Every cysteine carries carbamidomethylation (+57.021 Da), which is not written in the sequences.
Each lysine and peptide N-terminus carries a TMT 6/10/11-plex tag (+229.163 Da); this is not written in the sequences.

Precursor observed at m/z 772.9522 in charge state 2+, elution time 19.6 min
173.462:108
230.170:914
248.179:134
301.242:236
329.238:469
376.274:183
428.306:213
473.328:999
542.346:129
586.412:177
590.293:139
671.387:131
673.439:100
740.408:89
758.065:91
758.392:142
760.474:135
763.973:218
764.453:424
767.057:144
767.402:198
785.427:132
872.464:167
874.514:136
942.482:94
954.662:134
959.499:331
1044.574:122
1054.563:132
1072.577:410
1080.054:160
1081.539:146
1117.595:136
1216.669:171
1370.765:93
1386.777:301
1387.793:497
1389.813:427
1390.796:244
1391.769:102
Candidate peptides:
1) VVNENSSLPK (almost certain, 99%)
Chemical formula: C62[13C]8H119N15[15N]2O21
Calculated monoisotopic mass: 1543.8976 Da
Mass error: -5.0 ppm
Share of listed intensity explained: 63%
Bond coverage: 9 of 9
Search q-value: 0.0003
Order not shown by the fragments: none
Matched peaks:
y2 473.328
intact tag 230.170
b1 329.238
parent-NH3(2+) 764.453
b8 1072.577
b7 959.499
a1 301.242
b2 428.306
y1 376.274
y3 586.412
y9 1216.669
b6 872.464
y6 874.514
y8 1117.595
y5 760.474
b5 785.427
b8-H2O 1054.563
b4 671.387
b3 542.346
y4 673.439
b7-NH3 942.482

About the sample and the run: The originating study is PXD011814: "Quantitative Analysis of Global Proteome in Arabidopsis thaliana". Sample: Arabidopsis thaliana. Quantitative proteomics of Arabidopsis thaliana seedlings comparing the gr1 mutant with wild type. Samples were TMT 6-plex labelled, pooled and fractionated by high pH reverse-phase HPLC, so each run is one fraction of the mixed sample. Recorded for this sample: material: seedling. The proteins were cleaved with trypsin. Spectra from Q Exactive, fragmentation method HCD.